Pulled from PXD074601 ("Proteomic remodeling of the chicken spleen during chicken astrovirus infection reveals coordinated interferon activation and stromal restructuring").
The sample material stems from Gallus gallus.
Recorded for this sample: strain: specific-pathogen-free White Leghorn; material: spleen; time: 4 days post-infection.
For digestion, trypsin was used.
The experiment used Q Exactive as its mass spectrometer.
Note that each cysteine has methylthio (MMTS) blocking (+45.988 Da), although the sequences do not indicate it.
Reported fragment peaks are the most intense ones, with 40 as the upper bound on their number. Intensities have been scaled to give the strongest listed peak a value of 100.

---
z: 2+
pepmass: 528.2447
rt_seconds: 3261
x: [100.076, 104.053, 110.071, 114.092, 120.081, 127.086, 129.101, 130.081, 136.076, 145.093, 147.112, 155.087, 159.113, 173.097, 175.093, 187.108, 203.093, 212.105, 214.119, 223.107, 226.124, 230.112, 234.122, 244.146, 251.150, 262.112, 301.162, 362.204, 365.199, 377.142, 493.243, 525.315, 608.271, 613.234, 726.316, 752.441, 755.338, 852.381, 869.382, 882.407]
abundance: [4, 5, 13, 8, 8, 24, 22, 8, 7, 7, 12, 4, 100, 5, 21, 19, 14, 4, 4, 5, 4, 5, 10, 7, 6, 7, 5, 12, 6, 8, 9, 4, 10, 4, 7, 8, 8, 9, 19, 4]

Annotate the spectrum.
y1 = 147.112, y3 = 362.204, y4 = 493.243, y5 = 608.271, y6 = 755.338, y7 = 869.382, b2 = 187.108, y1-H2O = 129.101, a2 = 159.113, internal VN = 214.119, internal NFD = 377.142, imm M = 104.053, imm F = 120.081

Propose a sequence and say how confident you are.
SVNFDMTNK
Conf.: 0.99
Alternative assignments: none